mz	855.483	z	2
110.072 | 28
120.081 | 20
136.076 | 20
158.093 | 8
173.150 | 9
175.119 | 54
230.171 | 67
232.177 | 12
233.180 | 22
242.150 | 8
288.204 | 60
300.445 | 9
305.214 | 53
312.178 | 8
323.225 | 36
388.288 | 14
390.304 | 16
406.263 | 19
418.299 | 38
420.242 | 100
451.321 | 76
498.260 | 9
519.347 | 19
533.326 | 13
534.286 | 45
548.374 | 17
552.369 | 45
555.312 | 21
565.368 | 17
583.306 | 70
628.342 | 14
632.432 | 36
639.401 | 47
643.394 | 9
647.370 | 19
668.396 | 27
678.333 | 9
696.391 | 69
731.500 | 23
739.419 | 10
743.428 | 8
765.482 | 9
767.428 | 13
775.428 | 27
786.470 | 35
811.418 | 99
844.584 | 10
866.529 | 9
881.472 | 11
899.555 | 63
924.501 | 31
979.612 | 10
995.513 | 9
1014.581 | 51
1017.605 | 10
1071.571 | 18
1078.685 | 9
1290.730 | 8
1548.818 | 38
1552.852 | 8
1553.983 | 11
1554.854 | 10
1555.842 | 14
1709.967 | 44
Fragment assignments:
120.081,immonium F
136.076,immonium Y
305.214,whole tag
420.242,b1
451.321,y1
552.369,y2
555.312,a2
583.306,b2
639.401,y3
668.396,a3
696.391,b3
786.470,y4
811.418,b4
899.555,y5
924.501,b5
1014.581,y6
1071.571,b6
1290.730,y8
1709.967,prec
Candidate: (+304.21)-DYIN(+0.98)LFSTK(+304.21)
ID confidence: 0.99
Could also be: -
Modifications: a TMTpro tag on the N-terminus, deamidation on N4 and a TMTpro tag on K9; Chemical formula: C67[13C]14H126N12[15N]4O23; Calculated monoisotopic mass: 1708.9533 Da; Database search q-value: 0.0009; Source protein: LIM domain-binding protein 3 (LDB3, O75112); Residues: 660-668; Protein's organism: Homo sapiens; Precursor neutral mass: 1708.951 Da

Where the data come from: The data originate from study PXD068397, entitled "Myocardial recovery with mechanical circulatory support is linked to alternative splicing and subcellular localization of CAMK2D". The sample is from Homo sapiens. Heart tissue reduced/alkylated (TCEP, chloroacetamide), SP3 Lys-C/trypsin digestion, TiO2 then Fe-NTA phosphopeptide enrichment, TMTpro labelling, high-pH reversed-phase fractionation into 12 fractions, nanoLC C18 on Q Exactive HF-X, DDA top15 HCD. Digest: trypsin. Note that the instrument was Q Exactive HF-X. Where isotope peaks gave a fragment's charge, it was converted to its singly charged m/z.